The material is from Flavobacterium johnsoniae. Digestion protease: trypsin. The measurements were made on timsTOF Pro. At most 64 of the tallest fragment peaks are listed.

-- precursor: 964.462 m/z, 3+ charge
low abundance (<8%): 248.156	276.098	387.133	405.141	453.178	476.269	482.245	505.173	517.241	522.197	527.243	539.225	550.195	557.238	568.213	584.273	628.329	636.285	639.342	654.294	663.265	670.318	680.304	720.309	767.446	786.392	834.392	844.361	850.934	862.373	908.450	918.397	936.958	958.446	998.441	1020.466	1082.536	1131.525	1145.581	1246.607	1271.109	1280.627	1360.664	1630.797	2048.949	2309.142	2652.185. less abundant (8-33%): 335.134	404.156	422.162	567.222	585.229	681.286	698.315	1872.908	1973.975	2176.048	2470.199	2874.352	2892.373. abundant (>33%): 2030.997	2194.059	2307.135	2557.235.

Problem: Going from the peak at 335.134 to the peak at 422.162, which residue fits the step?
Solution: With a residue mass of 87.032, serine (S) matches the gap of 87.028.

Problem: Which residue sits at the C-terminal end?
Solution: Lysine, written K.

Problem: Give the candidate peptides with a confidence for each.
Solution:
#1 NGYSYIYGTGDAATVLYAEDKYDITK	almost certain

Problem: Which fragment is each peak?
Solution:
248.16	y2
476.27	y4
639.34	y5
1082.54	y9
850.93	y15^2
908.45	y16^2
1872.91	y17
936.96	y17^2
1973.98	y18
2031.00	y19
2194.06	y20
2307.14	y21
2470.20	y22
2557.24	y23
1360.66	y24^2
335.13	b3
422.16	b4
585.23	b5
698.32	b6
918.40	b8
2176.05	y20-18
1145.58	y21-17^2
404.16	b4-18
405.14	b4-17
567.22	b5-18
568.21	b5-17
680.30	b6-18
681.29	b6-17
844.36	b7-17
557.24	a5
670.32	a6
958.45	p-18^3

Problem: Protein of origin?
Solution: Periplasmic chaperone for outer membrane proteins Skp (SAMN05444388_108179, A0A1M5RKK8), residues 138 to 163 (shared; other genes: 1).

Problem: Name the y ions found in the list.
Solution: y2, y4, y5, y9, y15, y16, y17, y18, y19, y20, y21, y22, y23 and y24.

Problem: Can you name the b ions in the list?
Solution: b3, b4, b5, b6 and b8.

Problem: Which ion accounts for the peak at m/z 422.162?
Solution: The peak at m/z 422.162 comes from b4, that is, the first 4 residues (NGYS), charge 1+.